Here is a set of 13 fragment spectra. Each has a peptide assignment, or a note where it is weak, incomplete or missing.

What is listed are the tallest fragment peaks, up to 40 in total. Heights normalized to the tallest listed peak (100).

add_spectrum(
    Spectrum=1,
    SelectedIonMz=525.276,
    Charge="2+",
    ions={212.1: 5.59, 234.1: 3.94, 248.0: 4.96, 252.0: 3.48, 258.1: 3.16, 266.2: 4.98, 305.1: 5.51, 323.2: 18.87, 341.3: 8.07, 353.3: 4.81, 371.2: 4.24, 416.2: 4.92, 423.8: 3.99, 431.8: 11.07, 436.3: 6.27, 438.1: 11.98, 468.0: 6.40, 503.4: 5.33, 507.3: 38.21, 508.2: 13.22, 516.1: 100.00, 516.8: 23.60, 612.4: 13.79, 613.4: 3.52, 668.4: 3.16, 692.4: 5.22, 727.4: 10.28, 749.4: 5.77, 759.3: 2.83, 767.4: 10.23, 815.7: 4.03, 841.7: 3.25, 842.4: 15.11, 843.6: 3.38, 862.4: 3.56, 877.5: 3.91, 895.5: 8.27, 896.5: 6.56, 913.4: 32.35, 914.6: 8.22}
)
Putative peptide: K[Label:13C(6)15N(2)]ADDETVQK[Label:13C(6)15N(2)]
Probability correct: 99%
Identified fragments: 516.1 -> precursor-H2O^2, 913.4 -> y8, 323.2 -> b3, 842.4 -> y7, 612.4 -> y5, 438.1 -> b4, 727.4 -> y6, 767.4 -> b7, 895.5 -> b8, 914.6 -> y8 M+1, 749.4 -> b7-H2O, 305.1 -> b3-H2O, 266.2 -> y2-NH3, 877.5 -> b8-H2O, 613.4 -> y5 M+1, 843.6 -> y7 M+1, 668.4 -> b6

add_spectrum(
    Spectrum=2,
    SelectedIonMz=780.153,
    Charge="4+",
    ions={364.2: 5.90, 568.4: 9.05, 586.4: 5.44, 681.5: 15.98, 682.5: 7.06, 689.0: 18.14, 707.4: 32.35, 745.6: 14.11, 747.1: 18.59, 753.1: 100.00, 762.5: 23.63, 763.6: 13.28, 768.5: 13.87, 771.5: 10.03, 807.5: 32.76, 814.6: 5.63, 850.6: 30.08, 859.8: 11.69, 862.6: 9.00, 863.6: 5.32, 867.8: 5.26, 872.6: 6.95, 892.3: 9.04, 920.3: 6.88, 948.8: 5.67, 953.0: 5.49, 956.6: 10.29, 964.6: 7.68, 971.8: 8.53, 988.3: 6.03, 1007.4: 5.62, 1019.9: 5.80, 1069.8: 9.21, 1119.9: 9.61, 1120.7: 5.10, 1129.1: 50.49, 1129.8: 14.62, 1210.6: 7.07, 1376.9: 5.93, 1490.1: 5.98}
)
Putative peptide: [Carbamidomethyl]-VAAADTIYPFTQAENVWLPNKNDIIEK
Probability correct: 30%
Runners-up: another sequence or form (confidence 70%)
Identified fragments: 753.1 -> y19^3, 1129.1 -> y19^2, 807.5 -> y20^3, 747.1 -> y19-H2O^3 or y19-NH3^3, 681.5 -> b7-H2O, 768.5 -> b14^2, 1119.9 -> y19-H2O^2 or y19-NH3^2, 568.4 -> b6-H2O, 892.3 -> y15^2, 862.6 -> b8, 1210.6 -> y20^2, 682.5 -> b7-H2O M+1, 586.4 -> b6, 863.6 -> b8 M+1

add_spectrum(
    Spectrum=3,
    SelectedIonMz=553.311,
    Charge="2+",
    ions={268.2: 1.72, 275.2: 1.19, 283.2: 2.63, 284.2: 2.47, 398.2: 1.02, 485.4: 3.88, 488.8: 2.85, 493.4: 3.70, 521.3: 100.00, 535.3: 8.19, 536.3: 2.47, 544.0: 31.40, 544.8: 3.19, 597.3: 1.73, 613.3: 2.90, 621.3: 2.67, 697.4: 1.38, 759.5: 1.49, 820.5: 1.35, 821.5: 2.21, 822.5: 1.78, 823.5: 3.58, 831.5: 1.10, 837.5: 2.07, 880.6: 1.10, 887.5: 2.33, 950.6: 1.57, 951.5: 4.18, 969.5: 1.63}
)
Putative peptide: LR[Label:13C(6)15N(4)]EGM[Oxidation]PIGAK[Label:13C(6)15N(2)]
Probability correct: 80%
Runners-up: another sequence or form (confidence 20%)
Identified fragments: 544.0 -> precursor-H2O^2, 951.5 -> b9, 493.4 -> y5, 823.5 -> b7, 613.3 -> b5, 283.2 -> y3

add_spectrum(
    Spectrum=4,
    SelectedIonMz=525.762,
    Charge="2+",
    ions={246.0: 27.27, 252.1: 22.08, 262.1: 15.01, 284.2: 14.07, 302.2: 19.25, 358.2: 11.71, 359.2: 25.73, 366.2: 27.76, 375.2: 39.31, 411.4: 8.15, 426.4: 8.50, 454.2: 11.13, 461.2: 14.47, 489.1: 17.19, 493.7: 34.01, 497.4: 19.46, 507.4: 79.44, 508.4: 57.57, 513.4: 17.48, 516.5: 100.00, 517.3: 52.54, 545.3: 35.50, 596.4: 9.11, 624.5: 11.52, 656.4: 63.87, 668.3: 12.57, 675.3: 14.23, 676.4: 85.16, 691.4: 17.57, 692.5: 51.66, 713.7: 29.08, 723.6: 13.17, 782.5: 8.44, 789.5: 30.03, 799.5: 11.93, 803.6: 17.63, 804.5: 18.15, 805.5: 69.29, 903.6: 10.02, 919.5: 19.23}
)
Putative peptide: M[Oxidation]NLFYNPK[Label:13C(6)15N(2)]
Probability correct: 99%
Identified fragments: 516.5 -> precursor-H2O^2, 676.4 -> y5, 375.2 -> b3, 789.5 -> y6, 366.2 -> y3, 252.1 -> y2, 262.1 -> b2, 668.3 -> b5-NH3, 799.5 -> b6, 358.2 -> b3-NH3, 903.6 -> y7

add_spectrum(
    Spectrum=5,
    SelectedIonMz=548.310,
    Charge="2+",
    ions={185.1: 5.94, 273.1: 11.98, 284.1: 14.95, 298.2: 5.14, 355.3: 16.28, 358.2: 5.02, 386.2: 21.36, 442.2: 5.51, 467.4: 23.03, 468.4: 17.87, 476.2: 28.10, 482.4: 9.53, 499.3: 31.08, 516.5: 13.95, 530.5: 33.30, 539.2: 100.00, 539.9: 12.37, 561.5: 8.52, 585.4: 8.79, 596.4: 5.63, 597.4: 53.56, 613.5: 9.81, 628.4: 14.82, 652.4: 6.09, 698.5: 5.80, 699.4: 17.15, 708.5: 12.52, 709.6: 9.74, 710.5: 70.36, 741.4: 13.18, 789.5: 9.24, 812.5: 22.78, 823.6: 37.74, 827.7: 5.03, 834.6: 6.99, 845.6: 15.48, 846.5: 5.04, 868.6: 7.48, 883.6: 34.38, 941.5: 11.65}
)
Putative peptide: GSQLIELAEK[Label:13C(6)15N(2)]
Probability correct: 99%
Identified fragments: 539.2 -> precursor-H2O^2, 710.5 -> y6, 597.4 -> y5, 823.6 -> y7, 499.3 -> b5, 476.2 -> y8^2, 467.4 -> y8-H2O^2, 812.5 -> b8, 386.2 -> b4, 355.3 -> y3, 284.1 -> y2, 628.4 -> b6, 741.4 -> b7, 273.1 -> b3, 941.5 -> b9, 482.4 -> b5-NH3, 358.2 -> a4

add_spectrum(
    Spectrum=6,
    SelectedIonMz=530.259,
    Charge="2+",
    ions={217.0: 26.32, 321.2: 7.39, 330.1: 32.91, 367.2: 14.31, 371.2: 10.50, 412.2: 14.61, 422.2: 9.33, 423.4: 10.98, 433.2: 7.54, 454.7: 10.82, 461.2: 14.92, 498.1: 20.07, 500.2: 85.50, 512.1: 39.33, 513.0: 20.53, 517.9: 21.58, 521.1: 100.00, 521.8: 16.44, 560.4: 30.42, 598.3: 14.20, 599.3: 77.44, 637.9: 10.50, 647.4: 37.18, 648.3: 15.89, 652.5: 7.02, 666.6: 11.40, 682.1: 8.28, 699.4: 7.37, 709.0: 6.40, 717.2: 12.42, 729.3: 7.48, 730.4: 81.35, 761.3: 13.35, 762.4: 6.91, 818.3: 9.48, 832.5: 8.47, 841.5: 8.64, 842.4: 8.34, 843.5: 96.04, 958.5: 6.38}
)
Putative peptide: TDLMVEESK[Label:13C(6)15N(2)]
Probability correct: 99%
Identified fragments: 521.1 -> precursor-H2O^2, 843.5 -> y7, 500.2 -> y4, 730.4 -> y6, 599.3 -> y5, 330.1 -> b3, 560.4 -> b5, 217.0 -> b2, 461.2 -> b4, 371.2 -> y3, 818.3 -> b7, 422.2 -> y7^2, 433.2 -> a4, 958.5 -> y8

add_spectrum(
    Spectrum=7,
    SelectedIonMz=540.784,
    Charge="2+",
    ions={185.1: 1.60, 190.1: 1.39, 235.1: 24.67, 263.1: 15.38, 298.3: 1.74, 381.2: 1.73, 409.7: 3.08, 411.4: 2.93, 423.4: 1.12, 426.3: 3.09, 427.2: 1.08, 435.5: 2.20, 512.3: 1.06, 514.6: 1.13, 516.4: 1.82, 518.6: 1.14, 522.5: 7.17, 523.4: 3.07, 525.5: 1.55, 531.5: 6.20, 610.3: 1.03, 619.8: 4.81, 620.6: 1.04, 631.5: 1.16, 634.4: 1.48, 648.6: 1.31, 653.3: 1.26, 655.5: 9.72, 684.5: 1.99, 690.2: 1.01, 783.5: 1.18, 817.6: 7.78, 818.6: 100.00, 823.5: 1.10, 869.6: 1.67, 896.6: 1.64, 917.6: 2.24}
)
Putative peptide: YVYDELLR[Label:13C(6)15N(4)]
Probability correct: 99%
Identified fragments: 818.6 -> y6, 235.1 -> a2, 263.1 -> b2, 655.5 -> y5, 522.5 -> y4-H2O, 426.3 -> b3, 411.4 -> y3, 917.6 -> y7, 427.2 -> b3 M+1

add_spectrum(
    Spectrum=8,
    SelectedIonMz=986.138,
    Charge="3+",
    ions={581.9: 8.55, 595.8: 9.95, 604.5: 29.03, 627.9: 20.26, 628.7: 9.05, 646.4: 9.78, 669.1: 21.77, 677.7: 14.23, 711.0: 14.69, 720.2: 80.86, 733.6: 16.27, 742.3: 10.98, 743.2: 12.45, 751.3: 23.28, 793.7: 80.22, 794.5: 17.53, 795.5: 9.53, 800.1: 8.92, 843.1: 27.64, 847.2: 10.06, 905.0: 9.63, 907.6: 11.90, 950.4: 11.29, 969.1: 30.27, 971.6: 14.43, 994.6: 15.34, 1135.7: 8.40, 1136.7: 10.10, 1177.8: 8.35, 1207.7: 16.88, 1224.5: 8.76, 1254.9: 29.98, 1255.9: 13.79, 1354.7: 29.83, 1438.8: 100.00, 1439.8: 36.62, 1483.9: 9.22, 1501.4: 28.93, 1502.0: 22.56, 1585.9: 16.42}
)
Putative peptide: [Carbamidomethyl]-QPTPDKAEDNAFFPSPYSLSQYTAPK
Probability correct: 30%
Runners-up: another sequence or form (confidence 70%)
Identified fragments: 1438.8 -> y13, 720.2 -> y13^2, 793.7 -> y14^2, 1439.8 -> y13 M+1, 1254.9 -> y11, 1354.7 -> b12-NH3, 843.1 -> b15-H2O^2, 627.9 -> y11^2, 794.5 -> y7, 1207.7 -> b11-NH3, 1585.9 -> y14, 994.6 -> y9, 711.0 -> y13-H2O^2, 1255.9 -> y11 M+1, 907.6 -> y8, 1135.7 -> b10-H2O

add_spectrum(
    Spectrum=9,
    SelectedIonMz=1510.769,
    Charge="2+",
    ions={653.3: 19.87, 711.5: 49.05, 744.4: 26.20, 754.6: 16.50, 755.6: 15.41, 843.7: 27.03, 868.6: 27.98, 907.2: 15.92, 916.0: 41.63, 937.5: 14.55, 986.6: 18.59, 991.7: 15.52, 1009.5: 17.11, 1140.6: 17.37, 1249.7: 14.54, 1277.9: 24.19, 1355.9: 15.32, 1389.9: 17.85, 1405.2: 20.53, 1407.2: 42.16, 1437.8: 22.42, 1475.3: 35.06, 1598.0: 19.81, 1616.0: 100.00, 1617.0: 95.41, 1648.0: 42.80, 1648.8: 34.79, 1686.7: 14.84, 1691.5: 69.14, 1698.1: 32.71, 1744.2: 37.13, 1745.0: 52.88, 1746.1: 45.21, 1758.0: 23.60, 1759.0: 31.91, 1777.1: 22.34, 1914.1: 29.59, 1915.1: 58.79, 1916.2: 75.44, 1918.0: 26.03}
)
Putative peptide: no confident match

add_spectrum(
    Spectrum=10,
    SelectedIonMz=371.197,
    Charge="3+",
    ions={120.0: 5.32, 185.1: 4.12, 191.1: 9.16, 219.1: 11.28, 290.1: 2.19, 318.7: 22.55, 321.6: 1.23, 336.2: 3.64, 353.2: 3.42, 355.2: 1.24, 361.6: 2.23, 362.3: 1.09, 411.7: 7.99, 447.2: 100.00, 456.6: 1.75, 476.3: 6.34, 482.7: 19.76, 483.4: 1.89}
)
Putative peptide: FAAADGR[Label:13C(6)15N(4)]VER[Label:13C(6)15N(4)]
Probability correct: 99%
Identified fragments: 447.2 -> y8^2, 318.7 -> y5^2, 482.7 -> y9^2, 219.1 -> b2, 191.1 -> a2, 411.7 -> y7^2, 476.3 -> b5, 185.1 -> y1, 290.1 -> b3

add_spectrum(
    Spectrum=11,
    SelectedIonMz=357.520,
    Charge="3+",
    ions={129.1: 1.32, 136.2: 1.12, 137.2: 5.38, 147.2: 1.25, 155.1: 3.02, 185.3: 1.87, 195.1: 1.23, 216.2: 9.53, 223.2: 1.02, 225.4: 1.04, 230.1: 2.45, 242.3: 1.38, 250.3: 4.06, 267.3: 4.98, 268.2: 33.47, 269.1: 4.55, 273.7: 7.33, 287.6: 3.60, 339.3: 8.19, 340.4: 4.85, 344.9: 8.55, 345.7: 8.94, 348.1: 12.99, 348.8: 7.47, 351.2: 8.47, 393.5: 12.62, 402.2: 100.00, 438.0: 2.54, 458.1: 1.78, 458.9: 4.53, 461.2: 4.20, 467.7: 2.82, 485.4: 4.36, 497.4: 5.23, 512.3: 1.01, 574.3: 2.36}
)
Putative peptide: GHHEINDIK[Label:13C(6)15N(2)]
Probability correct: 99%
Identified fragments: 402.2 -> b7^2, 268.2 -> y2, 393.5 -> b7-H2O^2, 344.9 -> b6^2, 137.2 -> y1-H2O, 497.4 -> y4, 458.9 -> b8^2, 461.2 -> b4, 250.3 -> y2-H2O, 155.1 -> y1, 574.3 -> b5

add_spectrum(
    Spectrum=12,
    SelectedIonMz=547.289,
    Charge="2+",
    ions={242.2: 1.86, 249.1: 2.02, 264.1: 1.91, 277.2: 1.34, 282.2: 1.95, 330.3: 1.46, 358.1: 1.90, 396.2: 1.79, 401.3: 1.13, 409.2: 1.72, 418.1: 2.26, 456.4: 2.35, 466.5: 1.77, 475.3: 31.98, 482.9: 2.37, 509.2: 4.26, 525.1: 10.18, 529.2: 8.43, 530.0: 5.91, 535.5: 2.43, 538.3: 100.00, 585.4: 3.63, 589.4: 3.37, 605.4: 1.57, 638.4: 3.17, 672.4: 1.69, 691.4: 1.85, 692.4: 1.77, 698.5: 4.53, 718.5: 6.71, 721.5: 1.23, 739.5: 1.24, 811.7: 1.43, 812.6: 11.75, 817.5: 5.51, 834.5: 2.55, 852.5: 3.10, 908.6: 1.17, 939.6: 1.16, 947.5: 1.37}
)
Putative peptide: SGHNLETISK[Label:13C(6)15N(2)]
Probability correct: 99%
Identified fragments: 538.3 -> precursor-H2O^2, 475.3 -> y8^2, 812.6 -> y7, 698.5 -> y6, 585.4 -> y5, 638.4 -> b6, 852.5 -> b8, 834.5 -> b8-H2O, 456.4 -> y4

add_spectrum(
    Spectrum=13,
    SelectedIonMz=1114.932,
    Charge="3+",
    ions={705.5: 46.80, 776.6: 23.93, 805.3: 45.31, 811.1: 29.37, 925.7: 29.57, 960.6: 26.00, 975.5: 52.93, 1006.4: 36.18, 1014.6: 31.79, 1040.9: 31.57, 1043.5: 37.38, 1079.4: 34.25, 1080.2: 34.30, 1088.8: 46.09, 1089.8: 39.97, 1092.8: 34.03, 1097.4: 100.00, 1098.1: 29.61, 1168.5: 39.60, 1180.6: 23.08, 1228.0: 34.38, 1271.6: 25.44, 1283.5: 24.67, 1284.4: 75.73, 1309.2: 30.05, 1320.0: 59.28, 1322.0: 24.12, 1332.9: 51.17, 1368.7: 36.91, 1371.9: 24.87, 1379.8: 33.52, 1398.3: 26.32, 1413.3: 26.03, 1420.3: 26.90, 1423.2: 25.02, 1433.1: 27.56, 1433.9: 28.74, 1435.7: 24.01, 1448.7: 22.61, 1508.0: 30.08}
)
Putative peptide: [Carbamidomethyl]-GNQFPEGVNALSPQIIIGAQYIQAAGVAFALK
Probability correct: 35%
Runners-up: another sequence or form (confidence 65%)
Identified fragments: 1284.4 -> b24^2, 1320.0 -> b25^2, 975.5 -> y10, 705.5 -> y7, 1088.8 -> y11, 1089.8 -> y11 M+1, 1368.7 -> b13, 1080.2 -> y21^2, 1379.8 -> y13, 1508.0 -> y15, 811.1 -> y16^2, 1433.1 -> b28^2, 1420.3 -> y28^2, 1271.6 -> b12, 1371.9 -> y27^2, 776.6 -> y8

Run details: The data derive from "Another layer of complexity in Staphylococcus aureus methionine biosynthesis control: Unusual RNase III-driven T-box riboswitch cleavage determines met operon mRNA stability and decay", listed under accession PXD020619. Sample source (organism): Staphylococcus aureus subsp. aureus str. Newman. The proteins underwent trypsin digestion. Fragment masses are of low resolution, good to about 0.5 m/z.